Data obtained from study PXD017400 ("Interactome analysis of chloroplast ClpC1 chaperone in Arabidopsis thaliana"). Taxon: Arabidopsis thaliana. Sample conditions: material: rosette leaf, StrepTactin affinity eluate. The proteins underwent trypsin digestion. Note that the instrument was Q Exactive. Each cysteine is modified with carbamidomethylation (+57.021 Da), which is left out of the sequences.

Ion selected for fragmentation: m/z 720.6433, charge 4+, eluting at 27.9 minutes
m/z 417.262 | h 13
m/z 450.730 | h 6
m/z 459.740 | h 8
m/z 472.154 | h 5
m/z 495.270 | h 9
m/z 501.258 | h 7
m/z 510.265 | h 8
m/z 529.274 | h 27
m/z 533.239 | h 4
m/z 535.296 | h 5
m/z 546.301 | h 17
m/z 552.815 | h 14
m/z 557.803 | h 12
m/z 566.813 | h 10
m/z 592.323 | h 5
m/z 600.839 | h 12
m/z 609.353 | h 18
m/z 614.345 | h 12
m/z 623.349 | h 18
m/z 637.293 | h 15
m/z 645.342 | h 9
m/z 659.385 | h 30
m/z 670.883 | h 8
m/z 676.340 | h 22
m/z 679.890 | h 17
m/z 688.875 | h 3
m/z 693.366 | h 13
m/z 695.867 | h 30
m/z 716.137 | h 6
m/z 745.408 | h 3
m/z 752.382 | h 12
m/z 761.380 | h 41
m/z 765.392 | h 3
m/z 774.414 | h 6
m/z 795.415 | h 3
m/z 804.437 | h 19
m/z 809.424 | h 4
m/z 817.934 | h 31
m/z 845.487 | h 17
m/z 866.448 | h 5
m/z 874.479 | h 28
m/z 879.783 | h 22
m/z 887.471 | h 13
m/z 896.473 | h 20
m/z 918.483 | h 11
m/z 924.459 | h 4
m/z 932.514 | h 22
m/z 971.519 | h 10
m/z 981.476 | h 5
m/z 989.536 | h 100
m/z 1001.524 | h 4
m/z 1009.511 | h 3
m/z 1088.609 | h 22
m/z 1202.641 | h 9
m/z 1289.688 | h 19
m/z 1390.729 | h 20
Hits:
1. GRTVDFKNTLLIMTSNVGSSVIEKGGR - firm, 99%
Mods: none
Calculated mass: 2878.5335 Da
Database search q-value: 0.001
Assignments: 417.262: y4, 546.301: y5, 659.385: y6, 845.487: y8, 932.514: y9, 989.536: y10, 495.270: y10(2+), 1088.609: y11, 1202.641: y12, 1289.688: y13, 645.342: y13(2+), 1390.729: y14, 695.867: y14(2+), 761.380: y15(2+), 817.934: y16(2+), 874.479: y17(2+), 529.274: b5, 676.340: b6, 804.437: b7, 918.483: b8, 459.740: b8(2+), 510.265: b9(2+), 566.813: b10(2+), 623.349: b11(2+), 679.890: b12(2+), 745.408: b13(2+), 896.473: b16(2+), 971.519: y10-H2O, 752.382: y15-H2O(2+), 809.424: y16-NH3(2+), 450.730: b8-H2O(2+), 1001.524: b9-H2O, 501.258: b9-H2O(2+), 557.803: b10-H2O(2+), 614.345: b11-H2O(2+), 670.883: b12-H2O(2+), 887.471: b16-H2O(2+), 1009.511: b19-NH3(2+), 716.137: prec-H2O(4+)